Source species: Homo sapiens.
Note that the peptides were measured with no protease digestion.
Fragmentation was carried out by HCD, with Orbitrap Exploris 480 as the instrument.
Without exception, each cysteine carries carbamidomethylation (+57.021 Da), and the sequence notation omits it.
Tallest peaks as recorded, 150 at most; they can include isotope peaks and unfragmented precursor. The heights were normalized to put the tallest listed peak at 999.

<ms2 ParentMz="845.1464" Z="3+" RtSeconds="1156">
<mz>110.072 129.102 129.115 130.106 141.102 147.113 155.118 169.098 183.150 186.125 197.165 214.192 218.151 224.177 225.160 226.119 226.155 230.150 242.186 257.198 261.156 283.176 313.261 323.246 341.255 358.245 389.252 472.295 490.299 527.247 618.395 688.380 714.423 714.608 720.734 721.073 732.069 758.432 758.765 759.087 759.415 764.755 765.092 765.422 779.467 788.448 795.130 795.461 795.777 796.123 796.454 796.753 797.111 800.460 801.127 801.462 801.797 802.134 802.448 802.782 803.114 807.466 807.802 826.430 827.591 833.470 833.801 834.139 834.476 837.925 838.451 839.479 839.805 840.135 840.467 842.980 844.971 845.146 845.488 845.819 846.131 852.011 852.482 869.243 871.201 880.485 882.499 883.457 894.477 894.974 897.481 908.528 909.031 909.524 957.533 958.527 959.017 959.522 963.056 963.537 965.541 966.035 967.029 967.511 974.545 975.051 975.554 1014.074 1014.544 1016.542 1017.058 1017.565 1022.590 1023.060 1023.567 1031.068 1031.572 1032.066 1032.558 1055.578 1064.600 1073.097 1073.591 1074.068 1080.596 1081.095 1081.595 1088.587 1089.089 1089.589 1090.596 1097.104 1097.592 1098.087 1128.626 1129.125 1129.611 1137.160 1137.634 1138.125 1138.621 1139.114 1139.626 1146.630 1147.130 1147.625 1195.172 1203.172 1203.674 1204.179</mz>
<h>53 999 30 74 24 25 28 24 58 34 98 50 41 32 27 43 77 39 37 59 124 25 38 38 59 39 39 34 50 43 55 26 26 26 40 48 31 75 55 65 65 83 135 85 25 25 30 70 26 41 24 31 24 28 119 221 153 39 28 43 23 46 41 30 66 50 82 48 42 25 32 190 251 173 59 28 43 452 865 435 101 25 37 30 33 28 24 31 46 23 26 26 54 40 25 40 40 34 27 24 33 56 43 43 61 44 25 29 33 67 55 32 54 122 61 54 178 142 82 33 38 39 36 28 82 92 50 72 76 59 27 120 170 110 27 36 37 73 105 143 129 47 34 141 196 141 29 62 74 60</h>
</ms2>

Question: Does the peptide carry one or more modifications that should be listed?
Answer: No, none.

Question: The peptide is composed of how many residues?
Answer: A total of 21 residues.

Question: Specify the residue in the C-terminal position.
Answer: Asparagine, symbol N.

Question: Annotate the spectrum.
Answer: 261.156 is y2, 389.252 is y3, 490.299 is y4, 618.395 is y5, 852.011 is y14²⁺, 909.031 is y15²⁺, 974.545 is y16²⁺, 1031.572 is y17²⁺, 1097.104 is y18²⁺, 1146.630 is y19²⁺, 764.755 is y19³⁺, 1203.172 is y20²⁺, 802.448 is y20³⁺, 242.186 is b2, 341.255 is b3, 472.295 is b4, 837.925 is b14²⁺, 894.477 is b15²⁺, 958.527 is b16²⁺, 1073.097 is b18²⁺, 965.541 is y16-H2O²⁺, 966.035 is y16-NH3²⁺, 1023.060 is y17-NH3²⁺, 1088.587 is y18-NH3²⁺, 1137.634 is y19-H2O²⁺, 224.177 is b2-H2O, 225.160 is b2-NH3, 323.246 is b3-H2O, 1128.626 is b19-NH3²⁺, 214.192 is a2, 313.261 is a3, 839.479 is p-NH3³⁺, 845.146 is p³⁺, 358.245 is KKT internal, 110.072 is imm H, 129.115 is imm R, 765.092 is y19³⁺+i, 765.422 is y19³⁺+2i, 802.782 is y20³⁺+i, 803.114 is y20³⁺+2i, 894.974 is b15²⁺+i, 975.051 is y16²⁺+i, 975.554 is y16²⁺+2i, 1023.567 is y17-NH3²⁺+i, 1032.066 is y17²⁺+i, 1032.558 is y17²⁺+2i, 1073.591 is b18²⁺+i, 1089.089 is y18-NH3²⁺+i, 1089.589 is y18-NH3²⁺+2i, 1129.125 is b19-NH3²⁺+i, 1147.130 is y19²⁺+i, 1147.625 is y19²⁺+2i, 1203.674 is y20²⁺+i, 1204.179 is y20²⁺+2i

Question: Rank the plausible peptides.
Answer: KIVMNMNKSTRAHYLKKTKKN, probability 99%